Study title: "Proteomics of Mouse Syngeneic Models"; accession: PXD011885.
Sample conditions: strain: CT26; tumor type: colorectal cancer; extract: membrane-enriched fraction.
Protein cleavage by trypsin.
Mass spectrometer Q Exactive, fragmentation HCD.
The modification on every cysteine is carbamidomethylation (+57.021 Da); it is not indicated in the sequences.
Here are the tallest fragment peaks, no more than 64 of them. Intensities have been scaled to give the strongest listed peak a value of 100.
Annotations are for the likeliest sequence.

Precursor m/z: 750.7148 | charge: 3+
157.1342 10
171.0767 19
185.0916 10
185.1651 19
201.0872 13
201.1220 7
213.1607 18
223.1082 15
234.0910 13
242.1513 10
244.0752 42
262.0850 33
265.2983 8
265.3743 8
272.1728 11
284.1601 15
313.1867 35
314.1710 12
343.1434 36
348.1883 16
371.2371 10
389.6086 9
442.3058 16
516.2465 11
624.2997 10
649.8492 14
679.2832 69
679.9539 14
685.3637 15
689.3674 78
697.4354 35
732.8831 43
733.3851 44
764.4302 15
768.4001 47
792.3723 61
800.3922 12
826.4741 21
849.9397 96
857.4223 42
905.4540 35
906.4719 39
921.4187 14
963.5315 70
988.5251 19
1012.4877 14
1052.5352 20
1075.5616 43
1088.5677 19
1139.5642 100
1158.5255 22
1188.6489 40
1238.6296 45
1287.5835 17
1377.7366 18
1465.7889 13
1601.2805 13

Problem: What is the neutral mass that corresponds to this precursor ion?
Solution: First m/z − 1.00728, then × 3: 2249.123 Da.

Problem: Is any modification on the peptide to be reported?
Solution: No, nothing to report.

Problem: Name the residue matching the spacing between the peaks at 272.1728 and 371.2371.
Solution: It works out to 99.0643, which fits valine (V) (residue mass 99.0684).

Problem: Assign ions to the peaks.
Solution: 223.1082 = a2, 272.1728 = y2, 348.1883 = int LYA, 371.2371 = y3, 689.3674 = y13^2, 697.4354 = y7, 732.8831 = y14^2, 733.3851 = y14^2 isotope, 768.4001 = y15^2, 826.4741 = y8, 849.9397 = y16^2, 906.4719 = y17^2, 963.5315 = y9, 1287.5835 = b12, 1377.7366 = y13

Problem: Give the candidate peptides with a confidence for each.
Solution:
* YSTSLYASPSMVHEGVAVVPR 0.99

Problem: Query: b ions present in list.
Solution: b12.

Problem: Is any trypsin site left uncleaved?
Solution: None present.